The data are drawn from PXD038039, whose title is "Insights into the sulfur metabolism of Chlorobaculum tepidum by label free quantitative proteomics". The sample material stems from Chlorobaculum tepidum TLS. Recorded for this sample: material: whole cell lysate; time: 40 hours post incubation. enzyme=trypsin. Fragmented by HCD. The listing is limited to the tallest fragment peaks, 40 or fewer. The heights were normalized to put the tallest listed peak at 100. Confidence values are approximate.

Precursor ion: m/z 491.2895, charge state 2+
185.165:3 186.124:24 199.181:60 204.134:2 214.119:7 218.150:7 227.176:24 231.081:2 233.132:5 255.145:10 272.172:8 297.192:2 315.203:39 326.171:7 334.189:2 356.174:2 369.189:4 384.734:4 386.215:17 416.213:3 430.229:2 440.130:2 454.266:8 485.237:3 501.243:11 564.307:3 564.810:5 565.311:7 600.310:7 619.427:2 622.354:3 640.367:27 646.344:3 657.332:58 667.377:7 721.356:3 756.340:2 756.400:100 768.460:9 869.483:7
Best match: NVKPLDPAK
Certainty: firm, 99%
Mods: none
Formula: C44H76N12O13
Cleavages seen: 5 of 8
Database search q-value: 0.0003
Protein match: Bacteriochlorophyll a protein (fmoA, Q46393)
Organism: Chlorobaculum tepidum
Observed mass: 980.564 Da
Matched peaks: a2 = 186.12, b2 = 214.12, y2 = 218.15, y3-H2O = 297.19, y3 = 315.20, internal-PLD = 326.17, b6^2 = 334.19, y7^2 = 384.73, y4 = 430.23, internal-KPLD = 454.27, y6-H2O = 622.35, y6 = 640.37, b6 = 667.38, y7 = 768.46